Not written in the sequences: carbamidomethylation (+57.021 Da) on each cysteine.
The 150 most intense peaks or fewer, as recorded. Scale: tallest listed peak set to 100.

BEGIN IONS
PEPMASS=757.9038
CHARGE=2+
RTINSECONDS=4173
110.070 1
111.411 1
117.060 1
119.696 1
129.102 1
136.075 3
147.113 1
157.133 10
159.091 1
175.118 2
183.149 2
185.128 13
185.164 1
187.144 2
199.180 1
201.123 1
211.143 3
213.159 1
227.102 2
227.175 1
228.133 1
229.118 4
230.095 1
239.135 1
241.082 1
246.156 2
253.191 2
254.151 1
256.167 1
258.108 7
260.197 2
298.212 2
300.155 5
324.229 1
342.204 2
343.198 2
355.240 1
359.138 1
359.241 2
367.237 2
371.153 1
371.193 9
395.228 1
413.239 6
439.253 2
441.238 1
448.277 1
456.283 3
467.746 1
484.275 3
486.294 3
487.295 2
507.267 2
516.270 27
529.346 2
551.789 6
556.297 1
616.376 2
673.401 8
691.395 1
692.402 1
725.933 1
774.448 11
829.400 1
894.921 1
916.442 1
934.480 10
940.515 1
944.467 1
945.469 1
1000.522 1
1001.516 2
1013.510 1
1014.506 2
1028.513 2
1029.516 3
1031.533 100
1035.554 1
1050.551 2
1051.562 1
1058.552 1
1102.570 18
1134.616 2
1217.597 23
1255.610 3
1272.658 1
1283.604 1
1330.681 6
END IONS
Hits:
1. ALLDAPCTGSGIIAR [99%]
PTMs: only the fixed ones | Molecular formula: C64H111N19O21S | Calculated mass: 1513.7923 Da | Error: +0.5 ppm | Intensity explained: 75% | Bond coverage: 12 of 14 | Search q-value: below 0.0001 | Measured neutral mass: 1513.793 Da | Residues whose order the peaks leave open: A1-L2, G11-I12
Assigned peaks:
157.133: a2
175.118: y1
185.128: b2
199.180: int LL-CO
201.123: int LD-CO
227.175: int LL
229.118: int LD
246.156: y2
298.212: b3
300.155: int LDA
342.204: int LLD
359.138: int PCT
359.241: y3
395.228: b4-H2O
413.239: b4
456.283: a5
467.746: y9++
484.275: b5
507.267: y10-H2O++
516.270: y10++
529.346: y5
551.789: y11++
616.376: y6
673.401: y7
774.448: y8
934.480: y9
1014.506: y10-NH3
1031.533: y10
1102.570: y11
1217.597: y12
1330.681: y13

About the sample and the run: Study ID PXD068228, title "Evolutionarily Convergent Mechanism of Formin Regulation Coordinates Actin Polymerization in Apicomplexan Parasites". Species sampled: Toxoplasma gondii ME49. Digest: trypsin. Source instrument: Orbitrap Eclipse.